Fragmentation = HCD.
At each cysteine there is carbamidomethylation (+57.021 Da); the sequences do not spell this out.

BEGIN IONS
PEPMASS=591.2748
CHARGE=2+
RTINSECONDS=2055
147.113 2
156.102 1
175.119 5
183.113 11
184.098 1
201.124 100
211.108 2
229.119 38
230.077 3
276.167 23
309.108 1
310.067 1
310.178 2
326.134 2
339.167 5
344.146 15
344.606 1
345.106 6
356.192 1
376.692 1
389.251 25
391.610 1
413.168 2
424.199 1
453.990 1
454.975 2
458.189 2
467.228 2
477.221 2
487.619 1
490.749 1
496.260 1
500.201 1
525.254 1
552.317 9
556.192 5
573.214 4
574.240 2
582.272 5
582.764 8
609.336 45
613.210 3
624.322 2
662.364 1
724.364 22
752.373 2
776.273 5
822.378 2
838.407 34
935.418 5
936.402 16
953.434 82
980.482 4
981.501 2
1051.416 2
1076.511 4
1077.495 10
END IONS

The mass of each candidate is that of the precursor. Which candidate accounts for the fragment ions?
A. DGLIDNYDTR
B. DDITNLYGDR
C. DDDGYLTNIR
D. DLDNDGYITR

D

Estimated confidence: 99%
Annotated peaks:
175.12  y1
276.17  y2
389.25  y3
552.32  y4
609.34  y5
724.36  y6
838.41  y7
953.43  y8
477.22  y8^2+
229.12  b2
344.15  b3
458.19  b4
573.21  b5
935.42  y8-H2O
936.40  y8-NH3
525.25  y9-NH3^2+
211.11  b2-H2O
326.13  b3-H2O
556.19  b5-NH3
613.21  b6-NH3
776.27  b7-NH3
201.12  a2
582.27  parent-H2O^2+
582.76  parent-NH3^2+
230.08  int(DN)
345.11  int(DND)